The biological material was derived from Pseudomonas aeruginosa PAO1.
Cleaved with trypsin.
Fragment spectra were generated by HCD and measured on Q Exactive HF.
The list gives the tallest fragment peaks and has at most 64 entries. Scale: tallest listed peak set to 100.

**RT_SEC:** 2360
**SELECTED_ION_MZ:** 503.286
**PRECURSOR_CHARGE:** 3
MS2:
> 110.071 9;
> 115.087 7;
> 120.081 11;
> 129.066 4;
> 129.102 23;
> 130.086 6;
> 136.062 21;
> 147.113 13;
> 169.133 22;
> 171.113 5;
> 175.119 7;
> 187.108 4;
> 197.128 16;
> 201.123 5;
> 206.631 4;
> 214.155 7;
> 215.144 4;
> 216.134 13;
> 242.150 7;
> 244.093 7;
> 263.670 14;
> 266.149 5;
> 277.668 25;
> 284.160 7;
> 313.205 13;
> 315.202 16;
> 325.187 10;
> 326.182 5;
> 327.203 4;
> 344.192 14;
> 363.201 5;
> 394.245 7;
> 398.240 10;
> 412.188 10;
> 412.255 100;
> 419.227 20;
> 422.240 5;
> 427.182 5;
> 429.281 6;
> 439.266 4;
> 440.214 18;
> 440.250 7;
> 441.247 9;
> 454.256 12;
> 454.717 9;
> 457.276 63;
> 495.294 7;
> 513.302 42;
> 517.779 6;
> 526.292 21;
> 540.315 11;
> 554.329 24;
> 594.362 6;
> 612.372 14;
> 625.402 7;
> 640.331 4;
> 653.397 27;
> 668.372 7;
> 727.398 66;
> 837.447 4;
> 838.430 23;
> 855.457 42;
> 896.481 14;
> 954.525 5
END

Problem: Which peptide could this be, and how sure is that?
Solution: SKQIPVQDVTPPAK
Posterior probability: 99%

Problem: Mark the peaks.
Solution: 412.255: y4, 727.398: y7, 457.276: b4, 513.302: y5, 855.457: y8, 653.397: b6, 277.668: b5^2+, 554.329: b5, 129.102: y1-H2O, 838.430: y8-NH3, 169.133: int PV-CO, 526.292: y10^2+, 419.227: y8-H2O^2+, 440.214: int PVQD, 315.202: y3, 197.128: int PV, 344.192: b3, 612.372: y6, 896.481: b8, 216.134: b2, 147.113: y1, 325.187: int PVQ, 214.155: int QI-CO, 244.093: int QD, 625.402: a6, 440.250: b4-NH3, 394.245: y4-H2O, 495.294: y5-H2O, 242.150: int QI, 517.779: y10-NH3^2+, 594.362: y6-H2O, 130.086: y1-NH3, 429.281: a4, 954.525: y9, 266.149: int PPA, 326.182: b3-H2O, 201.123: y2-NH3, 837.447: y8-H2O, 439.266: b4-H2O, 327.203: b6^2+, 640.331: int PVQDVT, 206.631: y4^2+